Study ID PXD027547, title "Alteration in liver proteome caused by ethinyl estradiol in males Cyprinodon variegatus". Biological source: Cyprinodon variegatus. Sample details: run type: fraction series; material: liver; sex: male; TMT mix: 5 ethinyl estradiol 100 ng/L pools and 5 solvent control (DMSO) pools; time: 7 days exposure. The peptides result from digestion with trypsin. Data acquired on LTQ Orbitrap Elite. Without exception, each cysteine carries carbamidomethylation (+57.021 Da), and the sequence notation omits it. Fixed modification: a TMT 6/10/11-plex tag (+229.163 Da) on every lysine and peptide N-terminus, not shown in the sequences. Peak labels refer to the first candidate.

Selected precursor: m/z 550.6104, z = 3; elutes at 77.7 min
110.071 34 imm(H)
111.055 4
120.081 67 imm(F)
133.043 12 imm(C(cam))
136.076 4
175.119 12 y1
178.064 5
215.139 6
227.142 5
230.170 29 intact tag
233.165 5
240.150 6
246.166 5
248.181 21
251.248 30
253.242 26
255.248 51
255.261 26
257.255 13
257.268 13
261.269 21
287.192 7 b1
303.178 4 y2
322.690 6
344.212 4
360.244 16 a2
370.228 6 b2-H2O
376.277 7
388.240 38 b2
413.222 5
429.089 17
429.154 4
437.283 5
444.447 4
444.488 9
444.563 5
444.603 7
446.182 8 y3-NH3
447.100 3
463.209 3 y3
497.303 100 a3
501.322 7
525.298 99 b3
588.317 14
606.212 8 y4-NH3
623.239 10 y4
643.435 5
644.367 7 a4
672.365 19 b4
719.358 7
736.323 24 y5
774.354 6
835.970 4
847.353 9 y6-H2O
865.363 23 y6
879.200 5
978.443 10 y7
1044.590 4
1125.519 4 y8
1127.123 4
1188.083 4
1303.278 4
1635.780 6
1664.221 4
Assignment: GTHFIELCCQR 0.99
Mods: only the fixed ones
Molecular formula: C67[13C]4H113N20[15N]O20S2
Theoretical neutral mass: 1648.8017 Da
Precursor error: +4.7 ppm
Cleavages seen: 10 of 10
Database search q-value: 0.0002
Protein's organism: Cyprinodon variegatus
Observed mass: 1648.809 Da
Stretches of unproven order: none